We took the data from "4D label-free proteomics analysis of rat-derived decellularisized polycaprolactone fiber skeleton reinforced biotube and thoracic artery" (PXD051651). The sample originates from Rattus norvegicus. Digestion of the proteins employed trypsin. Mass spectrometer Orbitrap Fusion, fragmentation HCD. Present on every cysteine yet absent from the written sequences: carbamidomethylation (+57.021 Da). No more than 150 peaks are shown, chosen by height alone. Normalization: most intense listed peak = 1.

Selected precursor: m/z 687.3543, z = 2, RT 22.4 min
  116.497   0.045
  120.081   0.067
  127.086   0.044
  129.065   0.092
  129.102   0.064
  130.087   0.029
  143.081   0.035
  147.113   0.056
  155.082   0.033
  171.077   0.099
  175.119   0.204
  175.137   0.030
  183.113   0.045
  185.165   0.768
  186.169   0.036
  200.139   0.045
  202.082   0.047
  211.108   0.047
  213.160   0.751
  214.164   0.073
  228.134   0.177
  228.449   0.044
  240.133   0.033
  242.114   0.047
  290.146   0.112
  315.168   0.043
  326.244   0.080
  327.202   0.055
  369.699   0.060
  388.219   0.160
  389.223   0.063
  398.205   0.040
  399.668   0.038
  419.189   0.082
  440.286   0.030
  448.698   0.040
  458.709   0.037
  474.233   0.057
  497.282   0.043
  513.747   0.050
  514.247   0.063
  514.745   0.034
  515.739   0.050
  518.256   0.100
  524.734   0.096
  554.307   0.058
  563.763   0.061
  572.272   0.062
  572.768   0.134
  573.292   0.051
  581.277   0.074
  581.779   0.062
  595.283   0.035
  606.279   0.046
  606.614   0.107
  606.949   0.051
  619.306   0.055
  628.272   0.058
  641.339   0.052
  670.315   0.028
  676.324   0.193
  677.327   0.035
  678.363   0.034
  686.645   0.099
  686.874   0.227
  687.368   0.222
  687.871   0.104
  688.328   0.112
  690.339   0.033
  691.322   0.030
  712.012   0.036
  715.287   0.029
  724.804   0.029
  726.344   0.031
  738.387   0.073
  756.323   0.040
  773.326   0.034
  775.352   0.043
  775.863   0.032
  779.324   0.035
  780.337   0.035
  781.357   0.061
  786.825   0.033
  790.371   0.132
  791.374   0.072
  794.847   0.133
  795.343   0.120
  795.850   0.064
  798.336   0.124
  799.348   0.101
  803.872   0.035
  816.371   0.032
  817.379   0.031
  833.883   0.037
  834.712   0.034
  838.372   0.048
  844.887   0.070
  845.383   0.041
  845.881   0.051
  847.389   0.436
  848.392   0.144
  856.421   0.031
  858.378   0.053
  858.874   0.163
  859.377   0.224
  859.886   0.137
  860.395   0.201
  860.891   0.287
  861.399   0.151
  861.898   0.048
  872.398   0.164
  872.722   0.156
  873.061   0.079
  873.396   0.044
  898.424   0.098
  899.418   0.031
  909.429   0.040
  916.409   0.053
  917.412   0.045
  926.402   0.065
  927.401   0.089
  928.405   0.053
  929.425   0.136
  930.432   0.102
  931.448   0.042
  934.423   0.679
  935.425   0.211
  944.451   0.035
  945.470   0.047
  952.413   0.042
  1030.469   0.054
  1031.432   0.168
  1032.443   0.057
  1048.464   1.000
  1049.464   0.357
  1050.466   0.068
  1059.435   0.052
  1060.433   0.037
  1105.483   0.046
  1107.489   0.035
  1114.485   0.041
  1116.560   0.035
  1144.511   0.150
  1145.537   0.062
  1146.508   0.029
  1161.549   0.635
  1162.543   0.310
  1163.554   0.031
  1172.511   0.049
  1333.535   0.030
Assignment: LVINSGNGTVEDR
Assignment confidence: very strong
Runners-up: nothing close
Formula: C56H96N18O22 | Error: -0.4 ppm | Share of listed intensity explained: 51% | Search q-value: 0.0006 | Source protein: CD44 antigen (Cd44, P26051) | Organism: Rattus norvegicus | Neutral mass: 1372.694 Da
Identified fragments: 175.119 y1 +R, 290.146 y2 +D, 419.189 y3 +E, 518.256 y4 +V, 619.306 y5 +T, 676.324 y6 +G, 790.371 y7 +N, 847.389 y8 +G, 934.423 y9 +S, 1048.464 y10 +N, 524.734 y10++, 1161.549 y11 +I, 581.277 y11++, 213.160 b2 +LV, 326.244 b3 +I, 440.286 b4 +N, 916.409 y9-H2O, 458.709 y9-H2O++, 1031.432 y10-NH3, 572.272 y11-H2O++, 572.768 y11-NH3++, 185.165 a2, 200.139 int IN-CO, 202.082 int NS, 228.134 int IN, 315.168 int INS, 327.202 int VIN, 186.169 a2 13C, 214.164 b2 13C, 581.779 y11++ 13C, 677.327 y6 13C, 791.374 y7 13C, 848.392 y8 13C, 917.412 y9-H2O 13C, 935.425 y9 13C, 1032.443 y10-NH3 13C, 1049.464 y10 13C, 1050.466 y10 13C2, 1162.543 y11 13C, 1163.554 y11 13C2